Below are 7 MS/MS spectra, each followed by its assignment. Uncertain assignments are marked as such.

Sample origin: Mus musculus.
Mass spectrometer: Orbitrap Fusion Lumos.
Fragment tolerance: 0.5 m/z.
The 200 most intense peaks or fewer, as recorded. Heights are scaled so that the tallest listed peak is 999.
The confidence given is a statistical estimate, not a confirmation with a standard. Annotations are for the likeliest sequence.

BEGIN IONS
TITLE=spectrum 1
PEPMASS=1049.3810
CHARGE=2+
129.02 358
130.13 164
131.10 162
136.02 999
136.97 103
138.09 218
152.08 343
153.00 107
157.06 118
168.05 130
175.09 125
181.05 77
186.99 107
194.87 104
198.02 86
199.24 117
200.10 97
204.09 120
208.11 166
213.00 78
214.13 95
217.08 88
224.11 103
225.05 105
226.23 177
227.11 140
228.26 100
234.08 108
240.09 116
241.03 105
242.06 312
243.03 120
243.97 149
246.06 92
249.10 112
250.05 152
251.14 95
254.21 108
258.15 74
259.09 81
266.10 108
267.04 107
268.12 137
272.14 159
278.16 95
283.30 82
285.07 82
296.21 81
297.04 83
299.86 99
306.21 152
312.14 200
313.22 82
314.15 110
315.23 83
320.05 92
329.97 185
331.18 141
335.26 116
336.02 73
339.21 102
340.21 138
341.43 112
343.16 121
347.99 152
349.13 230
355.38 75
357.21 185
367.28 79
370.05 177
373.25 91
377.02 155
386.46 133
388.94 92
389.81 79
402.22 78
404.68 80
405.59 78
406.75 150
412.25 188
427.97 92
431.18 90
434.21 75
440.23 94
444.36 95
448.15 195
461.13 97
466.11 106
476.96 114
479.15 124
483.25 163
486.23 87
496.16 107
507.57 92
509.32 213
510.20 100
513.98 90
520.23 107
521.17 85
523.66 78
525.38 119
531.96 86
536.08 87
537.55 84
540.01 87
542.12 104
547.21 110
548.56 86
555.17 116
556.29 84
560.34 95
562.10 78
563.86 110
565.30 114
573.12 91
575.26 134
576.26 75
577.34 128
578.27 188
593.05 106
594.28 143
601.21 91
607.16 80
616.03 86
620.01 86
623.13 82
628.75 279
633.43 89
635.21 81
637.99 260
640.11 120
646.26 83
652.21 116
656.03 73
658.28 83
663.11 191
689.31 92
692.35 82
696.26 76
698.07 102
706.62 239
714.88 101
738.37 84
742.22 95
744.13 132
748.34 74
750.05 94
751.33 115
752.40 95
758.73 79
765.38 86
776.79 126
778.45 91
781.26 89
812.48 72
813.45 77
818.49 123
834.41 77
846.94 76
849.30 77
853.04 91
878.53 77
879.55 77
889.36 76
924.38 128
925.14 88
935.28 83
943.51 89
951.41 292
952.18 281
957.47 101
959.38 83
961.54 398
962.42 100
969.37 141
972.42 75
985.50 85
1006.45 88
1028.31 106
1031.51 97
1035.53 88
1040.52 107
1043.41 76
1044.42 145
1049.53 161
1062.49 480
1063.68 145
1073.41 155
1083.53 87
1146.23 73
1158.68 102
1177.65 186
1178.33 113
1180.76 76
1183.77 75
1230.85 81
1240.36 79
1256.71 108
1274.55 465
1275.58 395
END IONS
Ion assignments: y10-H3PO4 1062.49 | y12-H3PO4 1274.55 | y9-H3PO4 961.54 | b2 242.06 | y3 349.13 | y4 448.15 | b3 357.21 | y10-H3PO4 M+1 1063.68 | b3-NH3 340.21 | y5 577.34 | y1 175.09 | p-H2O^2 1040.52 | a4 496.16 | b2-NH3 225.05 | b2-H2O 224.11 | b3-H2O 339.21 | y9-H3PO4 M+1 962.42 | a2 214.13
Potential peptides:
1) LQDS[Phospho]SDPDTGS[Phospho]EEEVSSR: 0.50
2) LQDSS[Phospho]DPDTGS[Phospho]EEEVSSR: 0.40
Organism: Mus musculus

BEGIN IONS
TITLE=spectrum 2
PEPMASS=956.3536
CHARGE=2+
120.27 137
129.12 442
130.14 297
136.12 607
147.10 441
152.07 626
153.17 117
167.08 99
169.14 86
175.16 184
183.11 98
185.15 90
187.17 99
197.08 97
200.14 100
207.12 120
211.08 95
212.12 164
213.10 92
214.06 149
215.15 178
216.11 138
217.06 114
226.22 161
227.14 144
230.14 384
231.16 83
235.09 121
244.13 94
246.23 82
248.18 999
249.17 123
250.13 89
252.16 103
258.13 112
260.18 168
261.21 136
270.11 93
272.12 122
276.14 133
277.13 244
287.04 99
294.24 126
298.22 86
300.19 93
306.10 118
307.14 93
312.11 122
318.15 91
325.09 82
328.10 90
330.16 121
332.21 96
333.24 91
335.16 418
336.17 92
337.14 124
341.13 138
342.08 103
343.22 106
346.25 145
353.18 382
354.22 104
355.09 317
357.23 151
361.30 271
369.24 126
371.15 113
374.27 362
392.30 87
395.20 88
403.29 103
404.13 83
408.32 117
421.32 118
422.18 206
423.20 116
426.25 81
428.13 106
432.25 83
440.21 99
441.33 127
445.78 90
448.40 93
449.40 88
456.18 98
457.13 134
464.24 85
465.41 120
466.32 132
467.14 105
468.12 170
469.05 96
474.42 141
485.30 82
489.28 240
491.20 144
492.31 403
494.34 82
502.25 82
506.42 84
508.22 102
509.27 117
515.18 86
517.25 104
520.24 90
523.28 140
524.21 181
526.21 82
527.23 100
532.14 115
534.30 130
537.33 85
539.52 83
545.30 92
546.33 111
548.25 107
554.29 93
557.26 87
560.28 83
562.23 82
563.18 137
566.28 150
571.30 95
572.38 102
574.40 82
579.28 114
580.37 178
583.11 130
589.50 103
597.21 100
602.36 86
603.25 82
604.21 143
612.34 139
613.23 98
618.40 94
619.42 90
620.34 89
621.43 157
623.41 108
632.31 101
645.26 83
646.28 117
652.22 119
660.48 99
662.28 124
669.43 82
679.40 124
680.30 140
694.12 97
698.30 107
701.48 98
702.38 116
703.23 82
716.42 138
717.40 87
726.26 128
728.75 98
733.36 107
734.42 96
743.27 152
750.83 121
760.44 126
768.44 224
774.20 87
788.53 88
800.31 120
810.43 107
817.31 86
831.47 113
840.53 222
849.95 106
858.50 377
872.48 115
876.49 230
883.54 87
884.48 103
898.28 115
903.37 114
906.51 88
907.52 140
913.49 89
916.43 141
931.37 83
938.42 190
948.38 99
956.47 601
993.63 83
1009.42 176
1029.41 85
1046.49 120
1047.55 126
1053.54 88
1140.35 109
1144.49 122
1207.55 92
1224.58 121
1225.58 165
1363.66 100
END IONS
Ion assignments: y2 248.18 | y1-H2O 129.12 | y1 147.10 | b3-H2O 335.16 | y4 492.31 | y2-H2O 230.14 | b3 353.18 | y3 361.30 | y6 768.44 | b4-H3PO4 422.18 | y11 1225.58 | y5 621.43 | b2 216.11 | b6-H3PO4 or b11^2 646.28 | b8-NH3 898.28 | b3 M+1 354.22 | b4 520.24 | y7 883.54 | b8-H3PO4 817.31 | b9-H3PO4 931.37 | a3 325.09
Potential peptides:
1) SQHS[Phospho]S[Phospho]GNGNDFEMITK: 0.95
Modifications: phosphorylation on S4 and phosphorylation on S5 | Cleavages seen: 11 of 15 | Organism: Mus musculus

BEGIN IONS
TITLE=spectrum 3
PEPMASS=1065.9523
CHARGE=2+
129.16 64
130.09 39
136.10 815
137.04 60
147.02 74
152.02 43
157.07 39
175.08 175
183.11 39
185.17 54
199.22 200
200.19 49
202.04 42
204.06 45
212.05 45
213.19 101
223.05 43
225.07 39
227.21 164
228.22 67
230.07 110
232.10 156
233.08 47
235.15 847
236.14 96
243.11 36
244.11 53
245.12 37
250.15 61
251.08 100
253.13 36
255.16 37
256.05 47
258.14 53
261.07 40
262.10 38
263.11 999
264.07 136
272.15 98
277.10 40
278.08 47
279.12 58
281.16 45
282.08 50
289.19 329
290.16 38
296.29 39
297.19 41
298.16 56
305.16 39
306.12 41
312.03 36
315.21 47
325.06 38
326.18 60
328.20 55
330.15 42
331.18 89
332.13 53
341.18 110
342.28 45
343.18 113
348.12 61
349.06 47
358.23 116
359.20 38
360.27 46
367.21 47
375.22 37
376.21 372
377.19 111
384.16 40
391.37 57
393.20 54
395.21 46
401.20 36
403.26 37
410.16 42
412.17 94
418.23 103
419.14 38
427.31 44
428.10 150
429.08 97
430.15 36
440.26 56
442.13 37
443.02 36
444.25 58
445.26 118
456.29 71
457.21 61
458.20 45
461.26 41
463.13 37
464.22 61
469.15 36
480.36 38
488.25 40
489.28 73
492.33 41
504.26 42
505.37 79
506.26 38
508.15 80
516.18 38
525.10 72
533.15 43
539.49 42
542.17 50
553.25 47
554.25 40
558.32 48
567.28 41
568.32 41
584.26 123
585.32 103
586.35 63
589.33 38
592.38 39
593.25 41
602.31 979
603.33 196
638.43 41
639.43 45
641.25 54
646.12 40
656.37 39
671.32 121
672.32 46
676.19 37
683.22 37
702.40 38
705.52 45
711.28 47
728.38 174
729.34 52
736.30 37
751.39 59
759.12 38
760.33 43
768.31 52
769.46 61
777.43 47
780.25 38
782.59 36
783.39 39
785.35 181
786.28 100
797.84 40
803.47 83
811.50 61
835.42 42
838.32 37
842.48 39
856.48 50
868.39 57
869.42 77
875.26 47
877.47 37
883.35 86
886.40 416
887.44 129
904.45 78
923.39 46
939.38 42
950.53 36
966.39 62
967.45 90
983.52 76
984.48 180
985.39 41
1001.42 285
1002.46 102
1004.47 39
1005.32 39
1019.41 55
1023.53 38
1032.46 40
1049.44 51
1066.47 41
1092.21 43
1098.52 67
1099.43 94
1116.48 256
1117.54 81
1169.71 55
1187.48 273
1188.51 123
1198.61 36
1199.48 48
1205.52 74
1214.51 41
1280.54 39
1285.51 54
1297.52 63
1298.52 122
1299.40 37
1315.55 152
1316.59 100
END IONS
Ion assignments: b2 263.11 | y5 602.31 | a2 235.15 | y9-H3PO4 886.40 | b3 376.21 | y2 289.19 | y10-H3PO4 1001.42 | y12-H3PO4 1187.48 | y11-H3PO4 1116.48 | b5 603.33 | y8-H3PO4 785.35 | y9 or y18^2 984.48 | y1 175.08 | y7-H3PO4 728.38 | y13-H3PO4 1315.55 | y9-H3PO4 M+1 887.44 | y12-H3PO4 M+1 1188.51 | y5-H2O 584.26 | y6-H3PO4 671.32 | b3-H2O 358.23 | b3 M+1 377.19 | y3 418.23 | y10-H3PO4 M+1 1002.46 | y13-H3PO4 M+1 1316.59 | y8-H3PO4 M+1 786.28 | y2-NH3 272.15 | y10 1099.43 | y8 883.35 | y11-H3PO4 M+1 1117.54 | b4 489.28 | y9-H2O 966.39 | y12 1285.51 | y7-H3PO4 M+1 729.34 | y6-H3PO4 M+1 672.32 | y11 1214.51 | a4 461.26 | b9 1032.46 | y4-NH3 488.25 | y1-H2O 157.07 | b3-H2O M+1 359.20 | y3 M+1 419.14 | y3-NH3 401.20
Potential peptides:
1) YVLLNDQADDTGGS[Phospho]PSENR: 0.98
Modifications: phosphorylation on S14 | Cleavages seen: 12 of 18 | Organism: Mus musculus

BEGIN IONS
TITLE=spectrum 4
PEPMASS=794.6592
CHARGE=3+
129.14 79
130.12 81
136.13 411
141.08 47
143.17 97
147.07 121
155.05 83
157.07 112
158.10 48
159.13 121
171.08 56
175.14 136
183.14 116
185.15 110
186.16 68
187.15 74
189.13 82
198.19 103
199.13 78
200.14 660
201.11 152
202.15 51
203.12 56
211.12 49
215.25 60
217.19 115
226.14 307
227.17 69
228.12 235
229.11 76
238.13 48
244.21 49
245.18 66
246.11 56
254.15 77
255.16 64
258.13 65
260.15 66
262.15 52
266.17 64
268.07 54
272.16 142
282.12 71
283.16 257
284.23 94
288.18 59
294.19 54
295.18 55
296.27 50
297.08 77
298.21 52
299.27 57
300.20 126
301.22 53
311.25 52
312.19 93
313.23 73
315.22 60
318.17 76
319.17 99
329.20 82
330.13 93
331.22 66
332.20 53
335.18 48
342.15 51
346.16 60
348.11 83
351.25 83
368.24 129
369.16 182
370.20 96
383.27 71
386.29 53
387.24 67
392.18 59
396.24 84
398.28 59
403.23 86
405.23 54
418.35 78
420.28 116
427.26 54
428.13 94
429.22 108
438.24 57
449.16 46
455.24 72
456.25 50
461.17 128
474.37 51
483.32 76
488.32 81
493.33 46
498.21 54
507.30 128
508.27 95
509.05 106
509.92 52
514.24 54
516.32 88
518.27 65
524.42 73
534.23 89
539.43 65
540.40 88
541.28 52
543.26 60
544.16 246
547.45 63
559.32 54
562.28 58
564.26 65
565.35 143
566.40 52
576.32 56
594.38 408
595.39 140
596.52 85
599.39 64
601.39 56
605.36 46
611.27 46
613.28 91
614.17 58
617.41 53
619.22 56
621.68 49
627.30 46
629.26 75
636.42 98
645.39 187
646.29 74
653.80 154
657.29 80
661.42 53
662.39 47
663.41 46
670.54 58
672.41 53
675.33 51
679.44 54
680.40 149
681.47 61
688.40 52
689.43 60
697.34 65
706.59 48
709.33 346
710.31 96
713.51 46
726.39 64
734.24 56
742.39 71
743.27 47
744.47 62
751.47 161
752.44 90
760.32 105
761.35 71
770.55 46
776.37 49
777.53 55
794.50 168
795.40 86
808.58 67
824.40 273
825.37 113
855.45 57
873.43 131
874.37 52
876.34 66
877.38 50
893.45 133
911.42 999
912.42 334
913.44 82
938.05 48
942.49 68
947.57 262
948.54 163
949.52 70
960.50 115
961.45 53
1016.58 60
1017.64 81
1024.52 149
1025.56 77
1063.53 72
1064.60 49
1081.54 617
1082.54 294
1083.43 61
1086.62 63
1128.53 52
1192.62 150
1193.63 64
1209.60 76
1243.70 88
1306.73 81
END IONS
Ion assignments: y9 911.42 | y11 1081.54 | y6 594.38 | y7 709.33 | y9 M+1 912.42 | y11 M+1 1082.54 | y8 824.40 | y13^2 653.80 | y10 1024.52 | y6 M+1 595.39 | y1 175.14 | y9-H2O 893.45 | y5 507.30 | b3-H2O 300.20 | y4 420.28 | b2 217.19 | y8 M+1 825.37 | y3 319.17 | y7 M+1 710.31 | b5-H2O 534.23 | y4-NH3 403.23 | a2 189.13 | y13 1306.73 | y10 M+1 1025.56 | y12 1209.60 | b3 318.17 | b4-H2O 387.24 | b4 405.23 | y2 262.15 | y2-H2O 244.21
Potential peptides:
1) DTTSFEDIS[Phospho]PQGISDDSSTGSR: 0.55
2) DTTS[Phospho]FEDISPQGISDDSSTGSR: 0.40
Organism: Mus musculus

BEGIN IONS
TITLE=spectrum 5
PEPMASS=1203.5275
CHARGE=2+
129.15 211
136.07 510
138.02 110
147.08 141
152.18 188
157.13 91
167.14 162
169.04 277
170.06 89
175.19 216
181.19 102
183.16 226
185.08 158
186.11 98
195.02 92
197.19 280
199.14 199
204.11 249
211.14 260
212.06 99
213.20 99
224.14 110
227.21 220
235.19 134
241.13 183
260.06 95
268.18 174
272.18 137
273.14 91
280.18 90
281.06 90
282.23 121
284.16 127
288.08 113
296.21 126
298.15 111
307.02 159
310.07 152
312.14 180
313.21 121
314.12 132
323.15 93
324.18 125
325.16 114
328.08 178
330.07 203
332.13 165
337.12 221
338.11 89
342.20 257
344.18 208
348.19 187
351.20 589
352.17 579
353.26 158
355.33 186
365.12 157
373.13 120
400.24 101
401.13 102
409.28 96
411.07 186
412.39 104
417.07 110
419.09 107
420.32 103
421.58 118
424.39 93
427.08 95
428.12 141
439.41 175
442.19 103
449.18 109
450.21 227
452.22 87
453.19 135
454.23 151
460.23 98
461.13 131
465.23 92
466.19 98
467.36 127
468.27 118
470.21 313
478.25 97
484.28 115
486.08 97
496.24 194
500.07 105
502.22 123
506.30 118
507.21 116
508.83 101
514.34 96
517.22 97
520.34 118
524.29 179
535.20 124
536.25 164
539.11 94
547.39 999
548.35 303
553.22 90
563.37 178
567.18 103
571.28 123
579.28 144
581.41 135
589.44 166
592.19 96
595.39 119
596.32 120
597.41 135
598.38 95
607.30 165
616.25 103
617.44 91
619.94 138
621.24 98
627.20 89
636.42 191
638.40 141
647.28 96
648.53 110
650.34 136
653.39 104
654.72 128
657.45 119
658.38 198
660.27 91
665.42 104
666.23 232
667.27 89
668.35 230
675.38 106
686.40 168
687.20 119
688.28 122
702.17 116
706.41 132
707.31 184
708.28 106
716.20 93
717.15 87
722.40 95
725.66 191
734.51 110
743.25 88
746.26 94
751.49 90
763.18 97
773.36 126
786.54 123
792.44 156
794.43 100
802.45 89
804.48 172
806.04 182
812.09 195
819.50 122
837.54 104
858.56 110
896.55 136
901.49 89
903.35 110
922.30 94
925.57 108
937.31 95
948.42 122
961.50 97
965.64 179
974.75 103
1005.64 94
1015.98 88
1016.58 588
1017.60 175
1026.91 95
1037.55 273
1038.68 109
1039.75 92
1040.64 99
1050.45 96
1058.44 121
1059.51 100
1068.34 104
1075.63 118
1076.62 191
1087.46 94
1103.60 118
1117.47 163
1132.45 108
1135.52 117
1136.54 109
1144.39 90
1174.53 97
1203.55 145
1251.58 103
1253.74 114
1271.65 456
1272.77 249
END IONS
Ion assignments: y5 547.39 | y3 351.20 | y9 1016.58 | y12 1271.65 | y5 M+1 548.35 | y2 204.11 | y12 M+1 1272.77 | b7-H3PO4 668.35 | y4 450.21 | y1-H2O 129.15 | b5-H2O 524.29 | y9 M+1 1017.60 | y7 804.48 | b3 332.13 | y10 or b11-H2O 1117.47 | y1 147.08 | b3-H2O 314.12 | a6 571.28 | b11 1135.52 | y6 675.38 | a4 401.13 | y11 1174.53
Potential peptides:
1) EDSPLGS[Phospho]PGSQPGTPDEQPVFGK: 0.55
2) EDSPLGSPGS[Phospho]QPGTPDEQPVFGK: 0.30
3) EDS[Phospho]PLGSPGSQPGTPDEQPVFGK: 0.10
Organism: Mus musculus

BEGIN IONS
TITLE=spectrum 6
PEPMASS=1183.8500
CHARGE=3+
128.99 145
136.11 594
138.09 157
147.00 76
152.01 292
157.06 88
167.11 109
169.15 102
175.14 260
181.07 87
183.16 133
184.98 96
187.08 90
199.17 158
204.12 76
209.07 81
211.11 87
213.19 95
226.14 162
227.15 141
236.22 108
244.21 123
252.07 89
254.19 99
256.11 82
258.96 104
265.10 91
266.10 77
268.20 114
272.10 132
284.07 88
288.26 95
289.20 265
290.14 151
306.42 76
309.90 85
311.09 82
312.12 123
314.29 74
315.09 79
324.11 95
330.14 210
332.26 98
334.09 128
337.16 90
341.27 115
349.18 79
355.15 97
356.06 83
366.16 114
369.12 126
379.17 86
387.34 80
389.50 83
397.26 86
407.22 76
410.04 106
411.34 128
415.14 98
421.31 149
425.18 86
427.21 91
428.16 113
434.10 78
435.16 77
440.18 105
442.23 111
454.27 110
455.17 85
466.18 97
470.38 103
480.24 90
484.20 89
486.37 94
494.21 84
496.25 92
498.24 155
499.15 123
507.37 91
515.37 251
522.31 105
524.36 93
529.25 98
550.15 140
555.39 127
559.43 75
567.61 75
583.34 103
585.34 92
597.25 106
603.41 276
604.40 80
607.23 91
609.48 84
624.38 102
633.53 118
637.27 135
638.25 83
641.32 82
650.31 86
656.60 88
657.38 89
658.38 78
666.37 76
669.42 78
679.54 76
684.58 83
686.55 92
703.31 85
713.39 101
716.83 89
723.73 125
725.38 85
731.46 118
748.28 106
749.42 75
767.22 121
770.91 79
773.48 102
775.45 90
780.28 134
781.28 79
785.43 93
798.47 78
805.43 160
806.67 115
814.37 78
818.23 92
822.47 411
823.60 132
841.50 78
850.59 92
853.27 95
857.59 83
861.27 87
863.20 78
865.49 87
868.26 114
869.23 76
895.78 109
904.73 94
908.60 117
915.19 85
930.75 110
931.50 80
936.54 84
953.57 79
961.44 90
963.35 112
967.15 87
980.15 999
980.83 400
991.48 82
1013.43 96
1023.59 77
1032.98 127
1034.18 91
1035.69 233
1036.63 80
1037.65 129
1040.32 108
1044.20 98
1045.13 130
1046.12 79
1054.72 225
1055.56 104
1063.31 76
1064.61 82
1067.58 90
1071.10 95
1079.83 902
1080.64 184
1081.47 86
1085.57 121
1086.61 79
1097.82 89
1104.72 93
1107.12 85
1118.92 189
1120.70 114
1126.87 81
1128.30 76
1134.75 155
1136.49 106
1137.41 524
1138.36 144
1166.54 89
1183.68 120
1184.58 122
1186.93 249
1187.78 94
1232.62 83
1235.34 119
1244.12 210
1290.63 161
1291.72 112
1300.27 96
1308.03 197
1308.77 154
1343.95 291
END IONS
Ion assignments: y17^2 980.15 | y19^2 1079.83 | y20^2 1137.41 | y7 822.47 | y24^2 1343.95 | y2 289.20 | y1 175.14 | y4 515.37 | b23^2 or y23^2 1308.03 | y11 1290.63 | b5-H2O 550.15 | y7 M+1 823.60 | b3-H2O 334.09 | y11 M+1 1291.72 | b2-H3PO4 167.11 | y18^2 1044.20 | a3 324.11 | b2 265.10 | y6 725.38 | y9 1064.61 | y16^2 931.50
Potential peptides:
1) S[Phospho]PSSES[Phospho]EAENVDAQPQSTVRPEEIPPIPENR: 0.35
2) SPS[Phospho]SES[Phospho]EAENVDAQPQSTVRPEEIPPIPENR: 0.15
3) S[Phospho]PSS[Phospho]ESEAENVDAQPQSTVRPEEIPPIPENR: 0.15
4) SPSS[Phospho]ES[Phospho]EAENVDAQPQSTVRPEEIPPIPENR: 0.15
Organism: Mus musculus

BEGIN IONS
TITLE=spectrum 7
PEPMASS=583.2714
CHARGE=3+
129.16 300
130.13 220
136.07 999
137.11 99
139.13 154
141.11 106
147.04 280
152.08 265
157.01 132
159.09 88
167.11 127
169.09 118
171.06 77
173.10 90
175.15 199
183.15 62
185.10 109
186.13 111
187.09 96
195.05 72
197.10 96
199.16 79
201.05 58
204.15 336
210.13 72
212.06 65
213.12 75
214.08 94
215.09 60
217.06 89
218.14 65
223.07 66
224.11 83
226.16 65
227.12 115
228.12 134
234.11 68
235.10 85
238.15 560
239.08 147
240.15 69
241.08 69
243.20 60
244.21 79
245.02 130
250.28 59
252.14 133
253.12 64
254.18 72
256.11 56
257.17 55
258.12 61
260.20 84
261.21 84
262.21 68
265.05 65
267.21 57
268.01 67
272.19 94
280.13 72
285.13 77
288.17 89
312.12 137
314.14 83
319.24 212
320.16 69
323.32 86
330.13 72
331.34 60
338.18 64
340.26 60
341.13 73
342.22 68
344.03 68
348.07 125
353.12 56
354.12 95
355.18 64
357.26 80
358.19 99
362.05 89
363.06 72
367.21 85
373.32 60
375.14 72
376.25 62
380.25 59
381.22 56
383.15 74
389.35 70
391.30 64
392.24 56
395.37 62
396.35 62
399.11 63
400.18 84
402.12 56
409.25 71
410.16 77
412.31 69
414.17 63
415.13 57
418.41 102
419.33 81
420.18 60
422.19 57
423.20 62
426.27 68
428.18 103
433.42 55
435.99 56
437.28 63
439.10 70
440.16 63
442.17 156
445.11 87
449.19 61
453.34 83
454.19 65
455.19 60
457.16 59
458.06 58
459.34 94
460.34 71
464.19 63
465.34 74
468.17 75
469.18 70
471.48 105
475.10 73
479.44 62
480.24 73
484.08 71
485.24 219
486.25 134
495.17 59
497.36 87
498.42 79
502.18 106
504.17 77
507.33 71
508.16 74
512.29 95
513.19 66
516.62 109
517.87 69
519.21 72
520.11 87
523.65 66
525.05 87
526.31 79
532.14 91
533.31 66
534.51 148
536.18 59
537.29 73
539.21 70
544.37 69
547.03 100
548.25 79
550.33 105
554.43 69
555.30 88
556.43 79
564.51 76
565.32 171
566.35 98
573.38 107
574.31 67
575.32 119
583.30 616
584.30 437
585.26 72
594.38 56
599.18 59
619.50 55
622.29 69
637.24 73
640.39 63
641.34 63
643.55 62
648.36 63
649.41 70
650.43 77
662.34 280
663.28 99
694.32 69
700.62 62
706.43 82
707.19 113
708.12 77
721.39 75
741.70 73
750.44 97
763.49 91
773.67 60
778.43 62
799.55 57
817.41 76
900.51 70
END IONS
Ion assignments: none
Potential peptides: not identified